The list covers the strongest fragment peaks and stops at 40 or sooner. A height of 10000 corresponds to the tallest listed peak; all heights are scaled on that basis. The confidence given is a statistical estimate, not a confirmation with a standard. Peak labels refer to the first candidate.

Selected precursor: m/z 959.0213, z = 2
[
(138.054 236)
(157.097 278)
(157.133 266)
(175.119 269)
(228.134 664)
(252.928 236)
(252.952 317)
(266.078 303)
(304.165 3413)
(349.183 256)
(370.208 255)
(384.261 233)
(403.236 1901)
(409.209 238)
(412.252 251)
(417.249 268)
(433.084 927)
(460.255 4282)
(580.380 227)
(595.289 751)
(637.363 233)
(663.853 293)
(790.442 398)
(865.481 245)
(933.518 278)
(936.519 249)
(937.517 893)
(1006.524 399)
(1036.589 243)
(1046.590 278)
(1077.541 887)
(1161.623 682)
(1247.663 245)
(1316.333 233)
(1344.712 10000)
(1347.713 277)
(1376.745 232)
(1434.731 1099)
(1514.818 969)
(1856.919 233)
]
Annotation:
m/z 175.119: y1 +R
m/z 349.183: y3 +SS
m/z 790.442: y7
m/z 1006.524: y9 +TD
m/z 1247.663: y12 +GLA
m/z 1344.712: y13 +P
m/z 1514.818: y15 +GL
m/z 157.097: b1 +(+43.01)-L
m/z 304.165: b2 +F
m/z 403.236: b3 +V
m/z 460.255: b4 +G
m/z 663.853: y13-H2O++
m/z 228.134: internal-VQ
m/z 417.249: internal-FVGL
Proposed sequence: (+43.01)-LFVGLPGLATDVQTISSR 0.90
Formula: C85H141N23O27
Calculated mass: 1916.0367 Da
Matched intensity: 70%
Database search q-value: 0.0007
Species: Nematostella vectensis
Measured neutral mass: 1916.028 Da
Stretches of unproven order: G7-A9, T10-D11, V12-I15

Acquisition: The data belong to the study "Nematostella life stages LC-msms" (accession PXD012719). The biological material was derived from Nematostella vectensis. Protein digestion was performed with trypsin. Acquisition instrument: Q Exactive. These are deconvoluted peaks, so an ion of higher charge, the precursor included, can appear at its 1+ m/z.